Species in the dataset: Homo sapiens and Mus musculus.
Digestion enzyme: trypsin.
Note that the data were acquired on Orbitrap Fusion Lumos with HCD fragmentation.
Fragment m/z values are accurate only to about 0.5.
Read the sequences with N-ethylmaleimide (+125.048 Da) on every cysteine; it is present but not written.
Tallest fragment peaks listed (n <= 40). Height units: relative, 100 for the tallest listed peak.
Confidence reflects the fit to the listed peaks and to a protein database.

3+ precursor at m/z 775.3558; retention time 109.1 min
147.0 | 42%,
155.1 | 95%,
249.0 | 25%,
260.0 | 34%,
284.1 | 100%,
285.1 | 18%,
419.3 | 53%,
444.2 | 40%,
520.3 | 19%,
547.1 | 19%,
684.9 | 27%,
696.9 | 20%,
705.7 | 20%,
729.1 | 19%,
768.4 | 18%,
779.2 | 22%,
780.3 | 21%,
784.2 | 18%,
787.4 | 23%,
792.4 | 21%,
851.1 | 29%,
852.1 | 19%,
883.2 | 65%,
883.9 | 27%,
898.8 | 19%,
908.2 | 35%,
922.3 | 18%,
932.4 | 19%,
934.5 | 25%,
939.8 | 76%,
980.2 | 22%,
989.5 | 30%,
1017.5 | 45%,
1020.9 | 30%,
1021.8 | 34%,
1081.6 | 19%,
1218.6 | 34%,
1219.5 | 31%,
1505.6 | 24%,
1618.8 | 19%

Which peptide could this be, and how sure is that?
#1 GPEYLTQMWHFM(ox)CDALIK (99%)

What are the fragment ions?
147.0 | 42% y1,
155.1 | 95% b2,
249.0 | 25% n/a,
260.0 | 34% y2,
284.1 | 100% b3,
285.1 | 18% n/a,
419.3 | 53% n/a,
444.2 | 40% y4,
520.3 | 19% n/a,
547.1 | 19% n/a,
684.9 | 27% n/a,
696.9 | 20% n/a,
705.7 | 20% n/a,
729.1 | 19% n/a,
768.4 | 18% y11(2+),
779.2 | 22% n/a,
780.3 | 21% n/a,
784.2 | 18% n/a,
787.4 | 23% y6,
792.4 | 21% n/a,
851.1 | 29% n/a,
852.1 | 19% n/a,
883.2 | 65% y13(2+),
883.9 | 27% n/a,
898.8 | 19% n/a,
908.2 | 35% n/a,
922.3 | 18% n/a,
932.4 | 19% b14-NH3(2+) or b14-H2O(2+),
934.5 | 25% y7,
939.8 | 76% y14(2+),
980.2 | 22% n/a,
989.5 | 30% n/a,
1017.5 | 45% n/a,
1020.9 | 30% y15(2+),
1021.8 | 34% n/a,
1081.6 | 19% y8,
1218.6 | 34% y9,
1219.5 | 31% y9 M+1,
1505.6 | 24% n/a,
1618.8 | 19% n/a

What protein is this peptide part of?
Importin-5 (IPO5, O00410, Homo sapiens), residues 738 to 755 (other genes whose proteins hold it: 1).

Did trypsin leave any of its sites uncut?
No missed sites.

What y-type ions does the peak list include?
y1, y2, y4, y6, y7, y8, y9, y11, y13, y14 and y15.